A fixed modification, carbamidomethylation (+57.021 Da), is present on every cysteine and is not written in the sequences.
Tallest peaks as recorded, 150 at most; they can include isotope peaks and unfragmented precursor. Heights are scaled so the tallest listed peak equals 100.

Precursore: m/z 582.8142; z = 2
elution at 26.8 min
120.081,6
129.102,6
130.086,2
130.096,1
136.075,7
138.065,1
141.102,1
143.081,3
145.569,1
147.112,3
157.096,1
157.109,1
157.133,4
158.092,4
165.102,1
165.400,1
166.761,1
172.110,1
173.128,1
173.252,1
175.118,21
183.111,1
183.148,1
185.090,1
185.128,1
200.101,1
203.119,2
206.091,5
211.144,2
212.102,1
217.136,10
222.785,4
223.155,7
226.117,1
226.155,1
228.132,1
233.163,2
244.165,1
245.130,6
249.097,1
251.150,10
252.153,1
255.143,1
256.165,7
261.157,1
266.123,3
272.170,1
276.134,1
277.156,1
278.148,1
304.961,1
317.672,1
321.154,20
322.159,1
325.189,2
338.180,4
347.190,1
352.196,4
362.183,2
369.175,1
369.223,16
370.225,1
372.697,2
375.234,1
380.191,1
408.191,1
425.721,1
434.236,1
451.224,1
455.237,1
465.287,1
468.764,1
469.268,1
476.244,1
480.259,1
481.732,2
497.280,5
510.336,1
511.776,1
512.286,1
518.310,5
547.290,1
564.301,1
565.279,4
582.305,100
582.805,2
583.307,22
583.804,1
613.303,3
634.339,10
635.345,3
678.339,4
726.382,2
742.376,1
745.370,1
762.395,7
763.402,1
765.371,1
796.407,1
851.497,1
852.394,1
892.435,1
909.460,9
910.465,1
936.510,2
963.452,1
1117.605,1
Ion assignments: {"175.118": "y1", "272.170": "y2", "369.223": "y3", "497.280": "y4", "634.339": "y5", "317.672": "y5^2", "762.395": "y6", "909.460": "y7", "455.237": "y7^2", "511.776": "y8^2", "547.290": "y9^2", "143.081": "b2", "256.165": "b3", "796.407": "b7", "157.109": "y1-H2O", "158.092": "y1-NH3", "255.143": "y2-NH3", "352.196": "y3-NH3", "480.259": "y4-NH3", "745.370": "y6-NH3", "892.435": "y7-NH3", "120.081": "imm. F", "370.225": "y3 isotope", "635.345": "y5 isotope", "763.402": "y6 isotope", "910.465": "y7 isotope"}
Shortlist:
  AALFQHQPPR	0.99
Modifications: none
Bonds covered: 9 of 9
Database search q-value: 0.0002
Protein match: Phosphorylase b kinase gamma catalytic chain, liver/testis isoform (Phkg2, Q9DB30)
Protein positions: 371-380
Organism: Mus musculus
Observed mass: 1163.614 Da
Residues whose order the peaks leave open: none

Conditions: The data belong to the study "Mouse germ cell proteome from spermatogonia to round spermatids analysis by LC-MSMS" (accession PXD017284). Origin (species): Mus musculus. Experimental condition: material: male germ cells; fraction: fraction 5. Proteins were cut into peptides with trypsin. Instrument used: Q Exactive HF. Fragmentation used: HCD.